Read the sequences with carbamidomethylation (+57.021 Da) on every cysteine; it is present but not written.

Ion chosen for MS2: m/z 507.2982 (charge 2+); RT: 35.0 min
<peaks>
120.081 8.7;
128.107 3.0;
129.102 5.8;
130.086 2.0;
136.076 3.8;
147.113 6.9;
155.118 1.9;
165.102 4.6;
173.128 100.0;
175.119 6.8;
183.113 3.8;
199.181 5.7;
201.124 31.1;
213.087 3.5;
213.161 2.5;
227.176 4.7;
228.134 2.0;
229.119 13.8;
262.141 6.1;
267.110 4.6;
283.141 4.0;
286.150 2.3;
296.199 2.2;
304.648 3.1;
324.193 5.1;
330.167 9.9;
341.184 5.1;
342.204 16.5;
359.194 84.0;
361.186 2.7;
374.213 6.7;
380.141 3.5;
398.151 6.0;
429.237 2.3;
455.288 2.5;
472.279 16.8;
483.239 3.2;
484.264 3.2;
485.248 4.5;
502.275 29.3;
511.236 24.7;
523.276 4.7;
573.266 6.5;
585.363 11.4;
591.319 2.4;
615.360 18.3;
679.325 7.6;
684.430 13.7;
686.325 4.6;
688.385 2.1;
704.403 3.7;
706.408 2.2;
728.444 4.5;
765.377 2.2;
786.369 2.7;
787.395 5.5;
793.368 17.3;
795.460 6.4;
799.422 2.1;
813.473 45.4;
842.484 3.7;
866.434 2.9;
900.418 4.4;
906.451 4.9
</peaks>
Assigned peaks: 147.113 y1 +K, 262.141 y2 +D, 359.194 y3 +P, 472.279 y4 +L, 585.363 y5 +L, 684.430 y6 +V, 813.473 y7 +E, 201.124 b2 +TV, 330.167 b3 +E, 429.237 b4 +V, 129.102 y1-H2O, 130.086 y1-NH3, 341.184 y3-H2O, 795.460 y7-H2O, 183.113 b2-H2O, 173.128 a2, 199.181 internal LL-CO, 213.087 internal PD, 213.161 internal VL, 227.176 internal LL, 229.119 internal VE, 324.193 internal EVL-H2O, 342.204 internal EVL, 455.288 internal EVLL
Sequence: TVEVLLPDK 0.99
PTMs: none
Calculated monoisotopic mass: 1012.5805 Da
Bond coverage: 7 of 8
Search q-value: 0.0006
Protein: SEC14-like protein 2 (Sec14l2, Q99J08)
Organism: Mus musculus
Termini: one end was not made by the enzyme

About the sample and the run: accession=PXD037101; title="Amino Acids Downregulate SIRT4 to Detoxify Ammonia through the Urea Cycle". Sample: Mus musculus. Experimental condition: material: liver; extract: carbamyl-lysine peptide immunoenrichment. The protease here was trypsin. Fragment spectra were generated by HCD and measured on Orbitrap Fusion Lumos.